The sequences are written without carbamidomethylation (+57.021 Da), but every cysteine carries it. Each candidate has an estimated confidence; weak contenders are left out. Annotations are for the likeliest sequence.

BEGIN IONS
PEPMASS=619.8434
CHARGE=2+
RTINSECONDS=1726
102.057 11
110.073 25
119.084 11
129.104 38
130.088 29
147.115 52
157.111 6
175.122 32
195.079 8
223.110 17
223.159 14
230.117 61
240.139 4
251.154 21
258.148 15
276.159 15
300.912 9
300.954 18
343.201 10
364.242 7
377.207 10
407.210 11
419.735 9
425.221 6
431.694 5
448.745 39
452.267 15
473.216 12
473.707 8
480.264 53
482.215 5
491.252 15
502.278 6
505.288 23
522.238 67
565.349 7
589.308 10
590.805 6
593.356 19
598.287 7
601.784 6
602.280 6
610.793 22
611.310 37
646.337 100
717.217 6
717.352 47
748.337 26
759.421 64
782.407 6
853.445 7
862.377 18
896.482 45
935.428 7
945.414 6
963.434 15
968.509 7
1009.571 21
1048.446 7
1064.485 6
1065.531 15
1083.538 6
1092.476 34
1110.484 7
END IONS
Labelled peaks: [(175.122, "y1 +R"), (502.278, "y4 +AQQ"), (589.308, "y5 +S"), (646.337, "y6 +G"), (759.421, "y7 +I"), (896.482, "y8 +H"), (448.745, "y8²⁺"), (1009.571, "y9 +L"), (505.288, "y9²⁺"), (230.117, "b2 +TQ"), (343.201, "b3 +L"), (480.264, "b4 +H"), (157.111, "y1-H2O"), (452.267, "a4"), (223.159, "int LH-CO"), (240.139, "int IGS-H2O"), (251.154, "int LH"), (258.148, "int IGS"), (364.242, "int LHI"), (110.073, "imm H")]
Peptide: TQLHIGSAQQR, confident
Modifications: none; Elemental formula: C51H87N19O17; Theoretical neutral mass: 1237.6527 Da; Precursor mass error: +15.7 ppm; Matched intensity: 46%; Backbone bonds with an ion: 7 of 10; Protein's organism: Brochothrix thermosphacta; Precursor neutral mass: 1237.672 Da

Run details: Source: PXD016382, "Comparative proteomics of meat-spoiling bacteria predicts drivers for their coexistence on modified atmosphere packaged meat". Sample conditions: material: bacterial cells; medium: meat simulation medium; time: exponential growth phase. The digest was prepared with trypsin. Fragment spectra were generated by HCD and measured on Q Exactive HF-X.